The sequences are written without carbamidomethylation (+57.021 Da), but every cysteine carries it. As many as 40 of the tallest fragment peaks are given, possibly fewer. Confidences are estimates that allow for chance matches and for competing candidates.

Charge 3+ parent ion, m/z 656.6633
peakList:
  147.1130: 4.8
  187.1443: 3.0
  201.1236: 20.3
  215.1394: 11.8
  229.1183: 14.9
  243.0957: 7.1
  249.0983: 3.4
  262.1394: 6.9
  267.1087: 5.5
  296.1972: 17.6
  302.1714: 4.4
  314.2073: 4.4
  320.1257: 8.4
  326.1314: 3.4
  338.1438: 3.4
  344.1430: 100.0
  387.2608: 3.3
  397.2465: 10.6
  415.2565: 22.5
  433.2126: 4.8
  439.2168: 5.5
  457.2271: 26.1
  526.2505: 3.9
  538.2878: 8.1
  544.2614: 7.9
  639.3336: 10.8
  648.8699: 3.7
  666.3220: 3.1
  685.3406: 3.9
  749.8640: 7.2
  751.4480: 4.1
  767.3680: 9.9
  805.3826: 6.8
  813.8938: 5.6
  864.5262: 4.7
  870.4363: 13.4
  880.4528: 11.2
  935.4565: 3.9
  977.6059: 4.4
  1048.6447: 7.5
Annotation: a2 at 201.1236, b2 at 229.1183, y14^2+ at 870.4363, y4 at 538.2878, y12^2+ at 749.8640, y2 at 262.1394, y13-NH3^2+ at 805.3826, y13^2+ at 813.8938, y1 at 147.1130, a3 at 314.2073, y11^2+ at 685.3406
Best match: VELQELNDRFAN[Deamidated]YIDK
Assignment confidence: 0.85
Runners-up: VELQELN[Deamidated]DRFANYIDK - 0.05
The fragments leave the site open.
Modified residues: deamidation on N12 | Chemical formula: C87H134N22O30 | Monoisotopic mass: 1966.9636 Da | Precursor error: +2.3 ppm | Measured neutral mass: 1966.968 Da | Order taken from the database: V1-E2, L6-N12, Y13-I14

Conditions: Organism of origin: Bos taurus. Recorded for this sample: material: testes parenchyma. The protein sample was treated with trypsin for digestion. Fragmentation by HCD; spectra measured on Q Exactive.